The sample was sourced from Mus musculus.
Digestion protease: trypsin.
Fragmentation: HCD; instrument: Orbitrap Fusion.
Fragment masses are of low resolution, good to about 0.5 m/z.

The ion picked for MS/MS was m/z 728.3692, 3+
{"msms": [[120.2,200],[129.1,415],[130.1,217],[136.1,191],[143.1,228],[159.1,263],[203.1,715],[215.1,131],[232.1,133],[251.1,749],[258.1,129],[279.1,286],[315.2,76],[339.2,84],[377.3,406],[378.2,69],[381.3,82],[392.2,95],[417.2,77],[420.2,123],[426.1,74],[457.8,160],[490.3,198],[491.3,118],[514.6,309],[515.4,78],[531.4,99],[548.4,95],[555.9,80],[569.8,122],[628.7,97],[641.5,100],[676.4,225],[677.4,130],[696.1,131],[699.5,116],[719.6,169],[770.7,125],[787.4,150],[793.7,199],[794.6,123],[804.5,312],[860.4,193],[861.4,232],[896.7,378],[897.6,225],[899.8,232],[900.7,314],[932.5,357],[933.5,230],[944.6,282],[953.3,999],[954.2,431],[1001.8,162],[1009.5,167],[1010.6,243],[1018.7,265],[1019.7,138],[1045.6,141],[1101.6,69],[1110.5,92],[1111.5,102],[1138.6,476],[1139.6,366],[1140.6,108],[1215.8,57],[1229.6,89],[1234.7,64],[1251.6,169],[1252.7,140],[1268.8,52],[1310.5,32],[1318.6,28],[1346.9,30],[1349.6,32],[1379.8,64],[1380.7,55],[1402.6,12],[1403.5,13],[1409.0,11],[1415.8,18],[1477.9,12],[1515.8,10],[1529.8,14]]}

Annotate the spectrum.
129.1 y(1)-H2O, 159.1 Imm-W, 251.1 a(2), 258.1 y(2)-H2O, 279.1 b(2), 377.3 y(3), 378.2 y(3) M+1, 392.2 b(3), 490.3 y(4), 569.8 b(9) 2+, 676.4 y(5), 787.4 y(6)-NH3, 804.5 y(6), 896.7 y(14) 2+, 932.5 y(7), 933.5 y(7) M+1, 953.3 y(15) 2+, 1009.5 b(8), 1018.7 y(16) 2+, 1045.6 y(8), 1138.6 b(9), 1139.6 b(9) M+1, 1234.7 b(10)-NH3, 1251.6 b(10), 1252.7 b(10) M+1, 1379.8 b(11), 1380.7 b(11) M+1

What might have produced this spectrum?
FMLFREANELQQWITEK
How sure: near certain, 99%

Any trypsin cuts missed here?
1 missed, following R5.

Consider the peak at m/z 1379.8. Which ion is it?
The peak at m/z 1379.8 belongs to b(11), i.e. the first 11 residues (FMLFREANELQ), charge 1+.

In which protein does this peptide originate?
Spectrin alpha chain, non-erythrocytic 1 (Sptan1, P16546), residues 1094 to 1110.

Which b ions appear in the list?
b2, b3, b8, b9, b10 and b11.